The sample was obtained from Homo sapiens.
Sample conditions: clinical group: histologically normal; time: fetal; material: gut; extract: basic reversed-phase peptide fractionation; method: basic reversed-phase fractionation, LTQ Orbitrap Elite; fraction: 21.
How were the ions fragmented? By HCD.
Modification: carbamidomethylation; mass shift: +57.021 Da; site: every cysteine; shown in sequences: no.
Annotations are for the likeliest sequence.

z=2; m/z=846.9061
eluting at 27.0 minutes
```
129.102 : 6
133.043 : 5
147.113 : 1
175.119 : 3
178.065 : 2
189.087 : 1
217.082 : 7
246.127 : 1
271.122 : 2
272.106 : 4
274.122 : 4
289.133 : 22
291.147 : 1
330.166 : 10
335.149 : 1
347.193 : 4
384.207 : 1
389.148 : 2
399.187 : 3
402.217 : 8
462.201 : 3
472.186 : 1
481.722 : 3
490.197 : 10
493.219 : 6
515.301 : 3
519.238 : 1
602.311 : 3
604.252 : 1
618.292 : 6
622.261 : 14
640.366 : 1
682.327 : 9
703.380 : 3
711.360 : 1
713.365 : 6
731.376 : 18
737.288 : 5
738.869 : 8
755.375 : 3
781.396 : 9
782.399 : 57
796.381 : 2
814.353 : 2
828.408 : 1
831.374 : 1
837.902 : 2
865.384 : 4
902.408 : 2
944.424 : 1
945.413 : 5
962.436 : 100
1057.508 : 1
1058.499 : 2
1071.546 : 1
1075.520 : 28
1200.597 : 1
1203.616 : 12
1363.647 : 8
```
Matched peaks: 175.119 y1 +R; 335.149 y2 +C; 493.219 y4 +GT; 622.261 y5 +E; 737.288 y6 +D; 865.384 y7 +K; 962.436 y8 +P; 481.722 y8++; 1075.520 y9 +L; 1203.616 y10 +K; 602.311 y10++; 1363.647 y11 +C; 682.327 y11++; 738.869 y12++ +I; 796.381 y13++ +D; 217.082 b2 +TD; 330.166 b3 +I; 490.197 b4 +C; 618.292 b5 +K; 731.376 b6 +L; 1071.546 b9 +PKD; 1200.597 b10 +E; 604.252 y5-H2O; 944.424 y8-H2O; 945.413 y8-NH3; 1057.508 y9-H2O; 1058.499 y9-NH3; 472.186 b4-H2O; 713.365 b6-H2O; 189.087 a2; 462.201 a4; 703.380 a6; 837.902 p-H2O++; 246.127 internal IC-CO; 274.122 internal IC; 289.133 internal CK; 389.148 internal DIC; 402.217 internal ICK; 515.301 internal ICKL; 133.043 Imm-C(cam)
Candidate sequences:
1. TDICKLPKDEGTCR, probability 99%
Formula: C68H117N21O25S2
Monoisotopic mass: 1691.7971 Da
Mass error: +0.3 ppm
Matched intensity: 76%
Cleavages seen: 12 of 13
Neutral mass: 1691.798 Da
Residues whose order the peaks leave open: G11-T12